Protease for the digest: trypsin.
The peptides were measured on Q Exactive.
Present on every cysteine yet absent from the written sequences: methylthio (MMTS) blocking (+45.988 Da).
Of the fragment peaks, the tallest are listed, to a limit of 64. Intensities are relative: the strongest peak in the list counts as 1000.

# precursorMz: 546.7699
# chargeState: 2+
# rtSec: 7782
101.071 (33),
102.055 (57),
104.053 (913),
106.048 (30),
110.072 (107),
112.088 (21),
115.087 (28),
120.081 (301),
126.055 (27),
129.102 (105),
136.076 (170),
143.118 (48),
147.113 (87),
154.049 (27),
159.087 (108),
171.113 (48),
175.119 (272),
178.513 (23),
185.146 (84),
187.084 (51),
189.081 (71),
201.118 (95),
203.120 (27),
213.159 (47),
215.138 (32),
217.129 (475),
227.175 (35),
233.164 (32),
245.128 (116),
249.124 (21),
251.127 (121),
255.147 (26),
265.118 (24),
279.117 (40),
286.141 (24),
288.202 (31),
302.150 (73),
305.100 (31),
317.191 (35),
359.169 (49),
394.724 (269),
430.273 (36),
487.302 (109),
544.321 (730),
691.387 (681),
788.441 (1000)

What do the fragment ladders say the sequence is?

A precursor at m/z 546.7699 with charge 2+ means a neutral mass of 1091.525 Da.

y ladder as read from the C-terminus, with water plus a proton (19.018) as the base:
y1 175.119: +156.101 = R
y3 317.191: +142.072 = perhaps A + A
y4 430.273: +113.082 = L/I
y5 487.302: +57.029 = G
y6 544.321: +57.019 = G
y7 691.387: +147.066 = F
y8 788.441: +97.054 = P
What is left from the last y ion to MH+: 304.09 = an unread stretch

Result: {304.09}PFGGL{142.072}R, incomplete where a mass is shown. Each L may be isoleucine.

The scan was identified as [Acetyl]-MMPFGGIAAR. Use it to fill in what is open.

304.09: [Acetyl]-MM, 304.092 by calculation
142.072: AA, 142.074 by calculation
The peptide's calculated mass is 1091.526 Da.

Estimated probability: 99%
Peak annotations: 104.053: M immonium | 112.088: R-17 immonium | 120.081: F immonium | 143.118: internal-GI-28 | 171.113: internal-GI | 175.119: y1 | 245.128: internal-PF | 302.150: internal-PFG | 305.100: b2 | 317.191: y3 | 359.169: internal-PFGG | 394.724: y8(2+) | 430.273: y4 | 487.302: y5 | 544.321: y6 | 691.387: y7 | 788.441: y8